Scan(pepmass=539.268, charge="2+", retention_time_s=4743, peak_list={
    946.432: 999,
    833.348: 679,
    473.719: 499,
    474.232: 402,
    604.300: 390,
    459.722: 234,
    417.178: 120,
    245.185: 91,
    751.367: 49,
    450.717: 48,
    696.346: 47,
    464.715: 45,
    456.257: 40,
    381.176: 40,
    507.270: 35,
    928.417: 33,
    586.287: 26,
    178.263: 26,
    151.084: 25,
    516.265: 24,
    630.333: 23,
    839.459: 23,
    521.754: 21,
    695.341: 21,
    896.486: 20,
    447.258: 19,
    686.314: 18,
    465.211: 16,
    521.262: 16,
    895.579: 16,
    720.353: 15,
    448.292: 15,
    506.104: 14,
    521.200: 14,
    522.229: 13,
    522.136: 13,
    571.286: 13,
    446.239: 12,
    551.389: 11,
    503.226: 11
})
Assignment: TPQFPDM(+15.99)IL
P(correct): 99%
Monoisotopic mass: 1076.5212 Da
Source protein: Small ribosomal subunit protein RACK1 (RACK1, P63244)
Protein positions: 24-32
Species: Homo sapiens
Order taken from the database: T1-Q3
Ions assigned:
245.19 → y2
446.24 → a4
474.23 → b4
507.27 → precursor-64^2
571.29 → b5
586.29 → y5-18
604.30 → y5
686.31 → b6
751.37 → y6
833.35 → b7
928.42 → b8-18
946.43 → b8

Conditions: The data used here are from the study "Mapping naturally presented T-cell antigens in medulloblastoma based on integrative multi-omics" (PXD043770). This one is from Homo sapiens. Recorded for this sample: material: brain tumor tissue; clinical group: medulloblastoma; extract: HLA class I immunoprecipitation (W6/32). Digestion: none; peptides measured without protease treatment. Fragmentation by CID; spectra measured on Orbitrap Fusion Lumos.